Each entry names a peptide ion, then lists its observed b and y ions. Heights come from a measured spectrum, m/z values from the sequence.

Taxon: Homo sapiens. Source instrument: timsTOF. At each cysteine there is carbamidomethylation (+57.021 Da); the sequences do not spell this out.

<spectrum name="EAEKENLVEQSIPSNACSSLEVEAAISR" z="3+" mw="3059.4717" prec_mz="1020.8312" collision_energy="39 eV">
<ms2>
<pt mz="201.087" ab="39" ann="b2"/>
<pt mz="446.272" ab="46" ann="y4"/>
<pt mz="517.309" ab="51" ann="y5"/>
<pt mz="585.786" ab="78" ann="b10++"/>
<pt mz="629.302" ab="81" ann="b11++"/>
<pt mz="701.310" ab="21" ann="b6"/>
<pt mz="734.370" ab="47" ann="b13++"/>
<pt mz="745.420" ab="33" ann="y7"/>
<pt mz="814.394" ab="37" ann="b7"/>
<pt mz="845.907" ab="100" ann="y16++"/>
<pt mz="870.426" ab="32" ann="b16++"/>
<pt mz="874.463" ab="29" ann="y8"/>
<pt mz="902.449" ab="79" ann="y17++"/>
<pt mz="913.463" ab="40" ann="b8"/>
<pt mz="987.547" ab="13" ann="y9"/>
<pt mz="1009.994" ab="44" ann="y19++"/>
<pt mz="1074.516" ab="47" ann="y20++"/>
<pt mz="1074.579" ab="39" ann="y10"/>
<pt mz="1170.564" ab="30" ann="b10"/>
<pt mz="1370.680" ab="31" ann="b12"/>
</ms2>
</spectrum>

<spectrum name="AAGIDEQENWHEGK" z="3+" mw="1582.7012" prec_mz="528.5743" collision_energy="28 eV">
<ms2>
<pt mz="333.177" ab="7" ann="y3"/>
<pt mz="470.236" ab="51" ann="y4"/>
<pt mz="514.233" ab="100" ann="y8++"/>
<pt mz="578.755" ab="58" ann="y9++"/>
<pt mz="636.268" ab="73" ann="y10++"/>
<pt mz="656.315" ab="51" ann="y5"/>
<pt mz="692.810" ab="63" ann="y11++"/>
<pt mz="719.305" ab="14" ann="b13++"/>
<pt mz="721.321" ab="59" ann="y12++"/>
<pt mz="770.358" ab="42" ann="y6"/>
<pt mz="899.401" ab="85" ann="y7"/>
<pt mz="1027.459" ab="29" ann="y8"/>
<pt mz="1156.502" ab="36" ann="y9"/>
<pt mz="1271.529" ab="19" ann="y10"/>
</ms2>
</spectrum>

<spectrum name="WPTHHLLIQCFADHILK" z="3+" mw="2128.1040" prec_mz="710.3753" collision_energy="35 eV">
<ms2>
<pt mz="260.197" ab="96" ann="y2"/>
<pt mz="510.340" ab="17" ann="y4"/>
<pt mz="566.284" ab="82" ann="y9++"/>
<pt mz="622.826" ab="89" ann="y10++"/>
<pt mz="625.367" ab="37" ann="y5"/>
<pt mz="659.305" ab="57" ann="b5"/>
<pt mz="679.368" ab="69" ann="y11++"/>
<pt mz="696.404" ab="59" ann="y6"/>
<pt mz="772.389" ab="33" ann="b6"/>
<pt mz="804.440" ab="66" ann="y13++"/>
<pt mz="843.472" ab="11" ann="y7"/>
<pt mz="872.969" ab="50" ann="y14++"/>
<pt mz="885.473" ab="9" ann="b7"/>
<pt mz="1003.503" ab="100" ann="y8"/>
<pt mz="1131.562" ab="38" ann="y9"/>
<pt mz="1244.646" ab="20" ann="y10"/>
</ms2>
</spectrum>

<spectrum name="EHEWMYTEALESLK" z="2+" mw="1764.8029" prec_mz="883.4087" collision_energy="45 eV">
<ms2>
<pt mz="267.109" ab="52" ann="b2"/>
<pt mz="347.229" ab="52" ann="y3"/>
<pt mz="396.151" ab="76" ann="b3"/>
<pt mz="476.271" ab="33" ann="y4"/>
<pt mz="582.231" ab="49" ann="b4"/>
<pt mz="589.356" ab="100" ann="y5"/>
<pt mz="660.393" ab="36" ann="y6"/>
<pt mz="713.271" ab="32" ann="b5"/>
<pt mz="789.435" ab="53" ann="y7"/>
<pt mz="876.334" ab="38" ann="b6"/>
<pt mz="890.483" ab="50" ann="y8"/>
<pt mz="977.382" ab="25" ann="b7"/>
<pt mz="1053.546" ab="43" ann="y9"/>
<pt mz="1177.462" ab="39" ann="b9"/>
<pt mz="1184.587" ab="42" ann="y10"/>
<pt mz="1290.546" ab="30" ann="b10"/>
<pt mz="1370.666" ab="59" ann="y11"/>
</ms2>
</spectrum>

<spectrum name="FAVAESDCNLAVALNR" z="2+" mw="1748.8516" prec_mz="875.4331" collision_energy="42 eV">
<ms2>
<pt mz="289.162" ab="60" ann="y2"/>
<pt mz="318.181" ab="53" ann="b3"/>
<pt mz="389.218" ab="100" ann="b4"/>
<pt mz="402.246" ab="14" ann="y3"/>
<pt mz="473.283" ab="51" ann="y4"/>
<pt mz="572.352" ab="53" ann="y5"/>
<pt mz="643.389" ab="48" ann="y6"/>
<pt mz="756.473" ab="74" ann="y7"/>
<pt mz="870.516" ab="27" ann="y8"/>
<pt mz="994.393" ab="31" ann="b9"/>
<pt mz="1030.546" ab="24" ann="y9"/>
<pt mz="1107.478" ab="62" ann="b10"/>
<pt mz="1145.573" ab="12" ann="y10"/>
<pt mz="1361.648" ab="15" ann="y12"/>
</ms2>
</spectrum>

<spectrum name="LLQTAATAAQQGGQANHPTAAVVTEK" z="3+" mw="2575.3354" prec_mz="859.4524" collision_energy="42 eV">
<ms2>
<pt mz="227.175" ab="53" ann="b2"/>
<pt mz="276.155" ab="25" ann="y2"/>
<pt mz="355.234" ab="38" ann="b3"/>
<pt mz="377.203" ab="76" ann="y3"/>
<pt mz="456.282" ab="24" ann="b4"/>
<pt mz="458.261" ab="33" ann="y9++"/>
<pt mz="476.271" ab="28" ann="y4"/>
<pt mz="527.319" ab="31" ann="b5"/>
<pt mz="575.340" ab="22" ann="y5"/>
<pt mz="598.356" ab="21" ann="b6"/>
<pt mz="646.377" ab="26" ann="y6"/>
<pt mz="683.360" ab="36" ann="y13++"/>
<pt mz="699.404" ab="43" ann="b7"/>
<pt mz="711.870" ab="49" ann="y14++"/>
<pt mz="740.381" ab="43" ann="y15++"/>
<pt mz="770.441" ab="16" ann="b8"/>
<pt mz="804.410" ab="33" ann="y16++"/>
<pt mz="841.478" ab="11" ann="b9"/>
<pt mz="868.440" ab="39" ann="y17++"/>
<pt mz="903.958" ab="59" ann="y18++"/>
<pt mz="915.515" ab="40" ann="y9"/>
<pt mz="939.477" ab="100" ann="y19++"/>
<pt mz="990.001" ab="33" ann="y20++"/>
<pt mz="1025.519" ab="30" ann="y21++"/>
<pt mz="1052.573" ab="20" ann="y10"/>
<pt mz="1061.038" ab="39" ann="y22++"/>
<pt mz="1111.562" ab="27" ann="y23++"/>
<pt mz="1166.616" ab="4" ann="y11"/>
<pt mz="1175.591" ab="36" ann="y24++"/>
</ms2>
</spectrum>

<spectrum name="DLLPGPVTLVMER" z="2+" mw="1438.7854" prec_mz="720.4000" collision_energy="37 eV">
<ms2>
<pt mz="229.118" ab="55" ann="b2"/>
<pt mz="304.162" ab="62" ann="y2"/>
<pt mz="342.202" ab="28" ann="b3"/>
<pt mz="435.202" ab="55" ann="y3"/>
<pt mz="534.270" ab="35" ann="y4"/>
<pt mz="593.329" ab="58" ann="b6"/>
<pt mz="647.354" ab="100" ann="y5"/>
<pt mz="748.402" ab="89" ann="y6"/>
<pt mz="793.445" ab="42" ann="b8"/>
<pt mz="847.471" ab="32" ann="y7"/>
<pt mz="944.523" ab="16" ann="y8"/>
<pt mz="1001.545" ab="55" ann="y9"/>
<pt mz="1098.598" ab="59" ann="y10"/>
</ms2>
</spectrum>